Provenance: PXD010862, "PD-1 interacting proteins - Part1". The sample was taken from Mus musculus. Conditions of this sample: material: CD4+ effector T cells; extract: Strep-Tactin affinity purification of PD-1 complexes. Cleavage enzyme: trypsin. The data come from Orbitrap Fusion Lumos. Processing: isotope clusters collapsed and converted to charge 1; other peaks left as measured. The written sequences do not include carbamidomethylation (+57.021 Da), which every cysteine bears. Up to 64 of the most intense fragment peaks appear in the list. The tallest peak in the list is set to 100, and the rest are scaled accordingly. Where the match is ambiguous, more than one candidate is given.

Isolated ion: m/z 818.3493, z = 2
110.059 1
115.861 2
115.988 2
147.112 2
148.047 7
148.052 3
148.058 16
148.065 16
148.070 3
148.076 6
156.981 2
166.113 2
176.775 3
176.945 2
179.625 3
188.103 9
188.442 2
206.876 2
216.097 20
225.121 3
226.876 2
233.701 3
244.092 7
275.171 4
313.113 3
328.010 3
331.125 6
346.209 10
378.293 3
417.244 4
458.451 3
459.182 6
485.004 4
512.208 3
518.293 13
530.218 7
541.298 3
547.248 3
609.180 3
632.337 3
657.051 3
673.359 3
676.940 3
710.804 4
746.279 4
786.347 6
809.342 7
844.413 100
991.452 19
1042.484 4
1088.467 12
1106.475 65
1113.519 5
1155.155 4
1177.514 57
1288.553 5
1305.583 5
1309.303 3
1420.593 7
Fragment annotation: y8 at 844.413; y10 at 1106.475; y11 at 1177.514; b2 at 216.097; y9 at 991.452; y5 at 518.293; y10-18 at 1088.467; y3 at 346.209; a2 at 188.103; int(DQ) at 244.092; b5 at 530.218; y13 at 1420.593; parent-18^2+ at 809.342; parent-64^2+ at 786.347; b4 at 459.182; b3 at 331.125; y11-64 at 1113.519; y12-17 at 1288.553; y12 at 1305.583; y10-64 at 1042.484; y4 at 417.244; y2 at 275.171; y13^2+ at 710.804; y6 at 632.337; b5-18 at 512.208; b3-18 at 313.113; y1 at 147.112
Top hit: NTDQAS(fo)M(ox)PDNTAAQK [90%]
Modified residues: formylation on S6 and oxidation on M7; Molecular formula: C63H102N20O29S; Calculated monoisotopic mass: 1634.6842 Da; Precursor error: -0.1 ppm; Neutral mass: 1634.684 Da